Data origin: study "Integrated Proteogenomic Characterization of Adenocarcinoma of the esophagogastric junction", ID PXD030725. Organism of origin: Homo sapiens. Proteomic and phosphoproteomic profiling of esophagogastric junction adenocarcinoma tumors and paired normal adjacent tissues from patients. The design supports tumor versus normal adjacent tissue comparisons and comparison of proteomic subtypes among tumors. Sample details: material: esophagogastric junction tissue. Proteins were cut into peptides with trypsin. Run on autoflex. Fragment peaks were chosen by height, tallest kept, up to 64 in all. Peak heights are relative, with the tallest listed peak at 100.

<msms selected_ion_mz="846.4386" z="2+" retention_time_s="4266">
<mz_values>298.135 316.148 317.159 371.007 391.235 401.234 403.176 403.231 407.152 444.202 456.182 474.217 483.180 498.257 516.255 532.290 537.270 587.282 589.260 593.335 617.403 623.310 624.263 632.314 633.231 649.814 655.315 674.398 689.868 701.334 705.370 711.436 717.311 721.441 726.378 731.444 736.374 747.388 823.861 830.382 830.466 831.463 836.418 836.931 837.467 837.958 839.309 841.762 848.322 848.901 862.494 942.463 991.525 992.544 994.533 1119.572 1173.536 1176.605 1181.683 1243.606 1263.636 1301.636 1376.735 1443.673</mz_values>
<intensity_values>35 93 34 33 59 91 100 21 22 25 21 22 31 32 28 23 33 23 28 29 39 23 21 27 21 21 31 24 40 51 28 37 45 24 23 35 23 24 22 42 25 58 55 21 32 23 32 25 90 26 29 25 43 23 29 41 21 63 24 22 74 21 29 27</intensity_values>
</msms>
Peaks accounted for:
- 391.235: y3
- 617.403: y5
- 731.444: y6
- 862.494: y7
- 991.525: y8
- 1119.572: y9
- 1176.605: y10
- 1263.636: y11
- 632.314: y11²⁺
- 1376.735: y12
- 316.148: b3
- 701.334: b7
- 830.382: b8
- 1301.636: b12
- 623.310: y11-H2O²⁺
- 298.135: b3-H2O
- 498.257: b5-H2O
Best match: LSDISGQEMNLLLMK, 0.99
Formula: C72H126N18O24S2
Mass error: -0.4 ppm
Bond coverage: 9 of 14
Protein match: Focadhesin (FOCAD, Q5VW36)
Protein's organism: Homo sapiens
Residues whose order the peaks leave open: L1-D3, L13-K15